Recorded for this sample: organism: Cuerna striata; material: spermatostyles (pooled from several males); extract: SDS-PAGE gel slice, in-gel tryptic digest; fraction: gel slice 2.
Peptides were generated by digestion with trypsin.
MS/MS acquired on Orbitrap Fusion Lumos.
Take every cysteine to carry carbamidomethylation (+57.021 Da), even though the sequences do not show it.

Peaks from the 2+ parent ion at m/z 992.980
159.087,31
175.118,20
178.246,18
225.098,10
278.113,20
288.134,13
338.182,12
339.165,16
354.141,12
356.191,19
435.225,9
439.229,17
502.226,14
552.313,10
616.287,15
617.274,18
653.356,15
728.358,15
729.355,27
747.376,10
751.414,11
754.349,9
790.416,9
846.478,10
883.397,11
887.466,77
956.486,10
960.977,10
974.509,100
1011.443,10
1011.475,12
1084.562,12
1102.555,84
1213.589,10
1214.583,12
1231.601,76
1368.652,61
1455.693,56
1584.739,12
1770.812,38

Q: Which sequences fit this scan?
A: ITWESHEQSPHTLTYR
How sure: very strong, 99%
Next best: n/a

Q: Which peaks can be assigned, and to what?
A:
175.118: y1+
225.098: internal-SH
288.134: internal-TW
338.182: y2+
354.141: internal-ESH
439.229: y3+
552.313: y4+
653.356: y5+
728.358: y12++
754.349: b6+
790.416: y6+
883.397: b7+
887.466: y7+
956.486: y8-H2O+
974.509: y8+
1011.443: b8+
1084.562: y9-H2O+
1102.555: y9+
1213.589: y10-H2O+
1214.583: y10-NH3+
1231.601: y10+
1368.652: y11+
1455.693: y12+
1584.739: y13+
1770.812: y14+

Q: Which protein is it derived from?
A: Uncharacterized protein (g.24703, A0A1B6F4E3, Cuerna arida), residues 112 to 127.